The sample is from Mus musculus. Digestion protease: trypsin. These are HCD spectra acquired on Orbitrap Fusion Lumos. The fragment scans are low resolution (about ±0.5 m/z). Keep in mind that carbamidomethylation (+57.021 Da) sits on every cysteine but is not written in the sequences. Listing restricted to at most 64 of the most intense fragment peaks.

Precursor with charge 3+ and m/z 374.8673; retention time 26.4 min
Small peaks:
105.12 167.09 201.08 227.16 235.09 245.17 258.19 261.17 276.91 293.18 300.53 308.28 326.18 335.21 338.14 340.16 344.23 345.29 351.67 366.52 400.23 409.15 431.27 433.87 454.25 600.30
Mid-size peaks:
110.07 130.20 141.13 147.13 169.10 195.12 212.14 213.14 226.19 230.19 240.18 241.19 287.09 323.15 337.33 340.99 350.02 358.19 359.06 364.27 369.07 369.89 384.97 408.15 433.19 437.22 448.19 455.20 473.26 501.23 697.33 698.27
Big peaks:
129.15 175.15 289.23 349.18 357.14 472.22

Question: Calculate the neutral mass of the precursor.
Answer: Computed: 1121.580 Da. Method: (m/z − 1.00728) × 3.

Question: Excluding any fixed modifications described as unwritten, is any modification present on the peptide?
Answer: None.

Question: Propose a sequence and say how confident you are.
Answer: QEPAPKPNNK, probability 99%

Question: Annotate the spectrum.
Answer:
| m/z | ion |
|---|---|
| 147.13 | y1 |
| 261.17 | y2 |
| 472.22 | y4 |
| 600.30 | y5 |
| 697.33 | y6 |
| 349.18 | y6++ |
| 384.97 | y7++ |
| 433.19 | y8++ |
| 289.23 | y8+++ |
| 258.19 | b2 |
| 326.18 | b6++ |
| 129.15 | y1-H2O |
| 357.14 | y3-H2O |
| 454.25 | y4-H2O |
| 408.15 | b4-H2O |
| 230.19 | a2 |
| 369.07 | parent-H2O+++ |
| 473.26 | y4 13C |
| 698.27 | y6 13C |

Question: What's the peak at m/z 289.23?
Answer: m/z: 289.23 | Ion: y8+++ | Description: the last 8 residues (PAPKPNNK), charge 3+

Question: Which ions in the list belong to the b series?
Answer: b2 and b6.

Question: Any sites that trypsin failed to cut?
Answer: Missed cleavages: none.